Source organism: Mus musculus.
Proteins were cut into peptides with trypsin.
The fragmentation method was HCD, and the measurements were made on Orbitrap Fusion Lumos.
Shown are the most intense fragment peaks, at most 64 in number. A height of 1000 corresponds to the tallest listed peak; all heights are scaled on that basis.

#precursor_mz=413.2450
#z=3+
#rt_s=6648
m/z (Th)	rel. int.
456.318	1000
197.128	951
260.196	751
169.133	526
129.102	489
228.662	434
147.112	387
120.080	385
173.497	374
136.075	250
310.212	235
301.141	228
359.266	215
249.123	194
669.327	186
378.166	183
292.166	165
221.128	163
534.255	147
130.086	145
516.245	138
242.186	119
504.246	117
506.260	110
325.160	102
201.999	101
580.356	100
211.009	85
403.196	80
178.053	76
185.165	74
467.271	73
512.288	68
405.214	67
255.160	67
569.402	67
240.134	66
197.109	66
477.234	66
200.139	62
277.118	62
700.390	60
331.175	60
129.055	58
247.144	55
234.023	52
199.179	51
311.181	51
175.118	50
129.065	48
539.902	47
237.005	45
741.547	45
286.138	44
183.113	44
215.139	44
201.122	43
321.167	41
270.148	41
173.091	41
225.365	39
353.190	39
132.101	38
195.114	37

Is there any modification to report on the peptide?
No, nothing to report.

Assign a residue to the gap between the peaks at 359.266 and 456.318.
The gap amounts to 97.052; the matching residue is proline (P) at residue mass 97.053.

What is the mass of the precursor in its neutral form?
Subtract 1.00728 from the m/z and multiply the result by 3: 1236.713 Da.

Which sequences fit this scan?
YKTFEIPVIK (prob. 99%)

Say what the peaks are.
120.080 imm. F, 129.102 y1-18, 130.086 y1-17, 136.075 imm. Y, 147.112 y1, 197.109 b3^2+, 228.662 y4^2+, 242.186 y2-18, 260.196 y2, 292.166 b2, 310.212 internal-IPV, 359.266 y3, 378.166 internal-TFE, 456.318 y4, 506.260 internal-KTFE, 569.402 y5, 669.327 b5

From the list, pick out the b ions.
b2, b3 and b5.

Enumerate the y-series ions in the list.
y1, y2, y3, y4 and y5.

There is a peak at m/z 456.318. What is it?
The ion at m/z 456.318 is y4, corresponding to the last 4 residues (PVIK), charge 1+.